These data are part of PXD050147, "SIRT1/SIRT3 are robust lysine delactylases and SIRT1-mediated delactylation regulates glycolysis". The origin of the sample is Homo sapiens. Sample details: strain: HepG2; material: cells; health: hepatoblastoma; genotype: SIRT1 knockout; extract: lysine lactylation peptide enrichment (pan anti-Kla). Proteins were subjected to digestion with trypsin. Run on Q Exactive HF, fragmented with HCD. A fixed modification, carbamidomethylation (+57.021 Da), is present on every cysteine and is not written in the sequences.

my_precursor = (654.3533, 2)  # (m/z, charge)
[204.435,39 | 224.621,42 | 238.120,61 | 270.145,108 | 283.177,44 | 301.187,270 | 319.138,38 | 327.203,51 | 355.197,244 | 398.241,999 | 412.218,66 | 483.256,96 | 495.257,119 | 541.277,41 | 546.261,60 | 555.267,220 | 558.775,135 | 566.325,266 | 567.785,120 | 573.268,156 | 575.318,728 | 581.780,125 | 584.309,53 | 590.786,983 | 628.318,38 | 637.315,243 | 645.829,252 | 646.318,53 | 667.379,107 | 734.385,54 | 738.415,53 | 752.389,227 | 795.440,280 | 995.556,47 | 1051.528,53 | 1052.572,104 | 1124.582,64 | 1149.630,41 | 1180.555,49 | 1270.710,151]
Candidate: GTPGK[Lactyl]GATPAPPGK
Reliability: leaning, 75%
Close rivals: something unlisted (doubtful, 25%)
Neutral mass: 1306.692 Da
Annotation:
- y(3), 301.19
- y(4), 398.24
- y(6), 566.33
- y(7), 667.38
- y(8), 738.42
- y(9), 795.44
- y(10), 995.56
- y(11), 1052.57
- y(12), 1149.63
- y(12)^2+, 575.32
- y(3)-18, 283.18
- b(3)-18, 238.12
- b(5)-18, 495.26
- internal ATP, 270.15
- internal PGK[Lactyl], 355.20
- internal PGK[Lactyl]G, 412.22
- internal PGK[Lactyl]GA, 483.26
- internal PGK[Lactyl]GAT, 584.31